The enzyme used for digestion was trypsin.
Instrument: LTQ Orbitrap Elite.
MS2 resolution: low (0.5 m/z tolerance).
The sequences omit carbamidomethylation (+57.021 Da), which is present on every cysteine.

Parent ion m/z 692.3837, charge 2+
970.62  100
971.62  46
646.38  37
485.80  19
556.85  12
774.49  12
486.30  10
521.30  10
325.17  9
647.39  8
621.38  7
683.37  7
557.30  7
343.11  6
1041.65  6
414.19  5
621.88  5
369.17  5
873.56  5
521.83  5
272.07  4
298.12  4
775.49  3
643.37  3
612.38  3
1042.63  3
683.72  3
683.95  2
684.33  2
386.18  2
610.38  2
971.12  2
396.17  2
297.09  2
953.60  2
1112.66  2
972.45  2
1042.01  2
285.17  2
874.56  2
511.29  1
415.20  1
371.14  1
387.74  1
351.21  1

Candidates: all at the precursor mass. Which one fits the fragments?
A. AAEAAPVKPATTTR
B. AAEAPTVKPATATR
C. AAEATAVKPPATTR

AAEAAPVKPATTTR (A). For the b and y ions, the match counts are 16 for A, 7 for B and 8 for C.

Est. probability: 0.99
Ion assignments:
272.07  b3
325.17  b4-18
343.11  b4
386.18  a5
396.17  b5-18
414.19  b5
415.20  b5 13C
485.80  y9^2+
511.29  b6
521.30  y10^2+
556.85  y11^2+
610.38  b7
612.38  y12-18^2+
621.38  y12^2+
646.38  y6
647.39  y6 13C
683.37  precursor-18^2+
774.49  y7
775.49  y7 13C
873.56  y8
874.56  y8 13C
953.60  y9-17
970.62  y9
1041.65  y10